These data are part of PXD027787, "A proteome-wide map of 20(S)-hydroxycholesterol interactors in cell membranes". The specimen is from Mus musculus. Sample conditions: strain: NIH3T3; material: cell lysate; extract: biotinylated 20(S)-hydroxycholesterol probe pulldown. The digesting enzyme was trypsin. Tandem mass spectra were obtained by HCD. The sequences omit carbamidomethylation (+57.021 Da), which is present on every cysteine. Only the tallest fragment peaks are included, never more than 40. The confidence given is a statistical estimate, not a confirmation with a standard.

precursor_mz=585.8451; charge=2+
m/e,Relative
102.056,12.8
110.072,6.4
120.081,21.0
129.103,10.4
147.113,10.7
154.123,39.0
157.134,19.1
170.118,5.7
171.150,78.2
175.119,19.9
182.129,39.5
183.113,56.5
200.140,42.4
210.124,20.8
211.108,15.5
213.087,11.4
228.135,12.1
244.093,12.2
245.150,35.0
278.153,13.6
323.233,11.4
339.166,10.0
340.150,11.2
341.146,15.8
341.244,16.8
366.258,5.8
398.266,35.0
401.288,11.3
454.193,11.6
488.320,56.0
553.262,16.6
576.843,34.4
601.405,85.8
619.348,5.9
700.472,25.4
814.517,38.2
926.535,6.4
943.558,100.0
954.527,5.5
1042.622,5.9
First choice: QVENVLSLLR, 0.99
Modifications: none
Precursor error: -1.0 ppm
Matched intensity: 55%
Cleavages seen: 8 of 9
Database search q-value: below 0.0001
Species: Mus musculus
Neutral mass: 1169.676 Da
Order taken from the database: none
Labelled peaks:
- 102.06: imm(E)
- 175.12: y1
- 200.14: a2
- 210.12: b2-H2O
- 211.11: b2-NH3
- 228.14: b2
- 244.09: internal EN
- 339.17: b3-H2O
- 340.15: b3-NH3
- 401.29: y3
- 454.19: b4-NH3
- 488.32: y4
- 553.26: b5-NH3
- 576.84: precursor-H2O++
- 601.41: y5
- 700.47: y6
- 814.52: y7
- 926.54: y8-NH3
- 943.56: y8
- 1042.62: y9